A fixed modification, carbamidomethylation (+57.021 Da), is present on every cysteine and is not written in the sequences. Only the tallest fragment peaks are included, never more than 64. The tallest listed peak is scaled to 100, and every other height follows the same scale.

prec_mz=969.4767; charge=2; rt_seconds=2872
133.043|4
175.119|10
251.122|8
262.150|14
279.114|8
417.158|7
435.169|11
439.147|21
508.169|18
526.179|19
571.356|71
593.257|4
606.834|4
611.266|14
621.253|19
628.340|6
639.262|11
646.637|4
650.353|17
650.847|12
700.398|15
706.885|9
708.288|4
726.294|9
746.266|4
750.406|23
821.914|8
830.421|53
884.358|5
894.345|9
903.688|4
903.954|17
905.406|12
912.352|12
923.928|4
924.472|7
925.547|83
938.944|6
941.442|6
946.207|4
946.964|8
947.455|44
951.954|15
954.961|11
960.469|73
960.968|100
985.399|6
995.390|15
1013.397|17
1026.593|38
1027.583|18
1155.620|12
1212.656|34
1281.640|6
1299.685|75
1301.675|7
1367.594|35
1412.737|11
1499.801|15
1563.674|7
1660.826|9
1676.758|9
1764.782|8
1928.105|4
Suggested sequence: MFCSISGETPKEPVISR
Probability correct: 0.99
Modifications: only the fixed ones | Formula: C83H136N22O27S2 | Precursor error: +0.1 ppm | Cleavages seen: 12 of 16 | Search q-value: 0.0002 | From protein: Pre-mRNA-processing factor 19 (prp19, O14011) | Location: 1-17 | Organism: Schizosaccharomyces pombe | Neutral mass: 1936.939 Da | Residues the ladder does not order: G7-E8, P10-K11, P13-I15
Peak labels: imm. C(cam) 133.043, y1 175.119, a2 251.122, y2 262.150, b2 279.114, b3 439.147, b4-H2O 508.169, b4 526.179, y5 571.356, y11^2+ 606.834, b11-NH3^2+ 611.266, b5-H2O 621.253, b5 639.262, y12^2+ 650.353, y6 700.398, y13^2+ 706.885, b6-H2O 708.288, b6 726.294, y14^2+ 750.406, y15-NH3^2+ 821.914, y15^2+ 830.421, a8 884.358, b8-H2O 894.345, y16^2+ 903.954, b8 912.352, y8 925.547, precursor-H2O^2+ 960.469, precursor-NH3^2+ 960.968, b9-H2O 995.390, b9 1013.397, y9 1026.593, y11 1212.656, y12 1299.685, b12 1367.594, y14 1499.801

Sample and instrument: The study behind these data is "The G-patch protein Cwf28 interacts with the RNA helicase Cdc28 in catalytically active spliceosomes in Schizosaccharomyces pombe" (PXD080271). Taxonomy: Schizosaccharomyces pombe. Peptides were produced with trypsin as the protease. Acquired on LTQ Orbitrap Elite with HCD.